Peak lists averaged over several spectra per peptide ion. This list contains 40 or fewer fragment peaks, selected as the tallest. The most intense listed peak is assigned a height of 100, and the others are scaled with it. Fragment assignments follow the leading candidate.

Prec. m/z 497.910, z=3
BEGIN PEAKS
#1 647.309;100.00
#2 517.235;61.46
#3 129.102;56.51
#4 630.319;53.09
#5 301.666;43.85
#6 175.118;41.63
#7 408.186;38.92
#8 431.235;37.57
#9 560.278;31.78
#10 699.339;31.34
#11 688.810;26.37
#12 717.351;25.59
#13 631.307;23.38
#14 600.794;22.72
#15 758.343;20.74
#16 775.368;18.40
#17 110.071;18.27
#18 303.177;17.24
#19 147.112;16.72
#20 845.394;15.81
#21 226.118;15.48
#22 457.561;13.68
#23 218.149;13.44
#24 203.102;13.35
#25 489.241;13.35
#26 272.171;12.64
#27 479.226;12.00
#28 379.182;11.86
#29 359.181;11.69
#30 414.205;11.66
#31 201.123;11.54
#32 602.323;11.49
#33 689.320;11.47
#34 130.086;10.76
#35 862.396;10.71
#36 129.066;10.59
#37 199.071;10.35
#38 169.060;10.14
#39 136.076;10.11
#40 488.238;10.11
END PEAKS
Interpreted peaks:
- 175.12: y1 +R
- 303.18: y2 +Q
- 431.24: y3 +Q
- 560.28: y4 +E
- 647.31: y5 +S
- 775.37: y6 +Q
- 862.40: y7 +S
- 517.24: b5
- 630.32: b6 +L
- 717.35: b7 +S
- 359.18: b7^2
- 414.21: y3-NH3
- 758.34: y6-NH3
- 379.18: y6-H2O^2
- 699.34: b7-H2O
- 489.24: a5
- 602.32: a6
- 201.12: int LS
Top candidate: SGRSELSQSEQQR (0.99)
Modifications: none | Formula: C57H98N22O25 | Monoisotopic mass: 1490.7073 Da | Cleavages seen: 8 of 12 | Species: Escherichia coli

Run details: Derived from Escherichia coli. The experiment used HCD for fragmentation.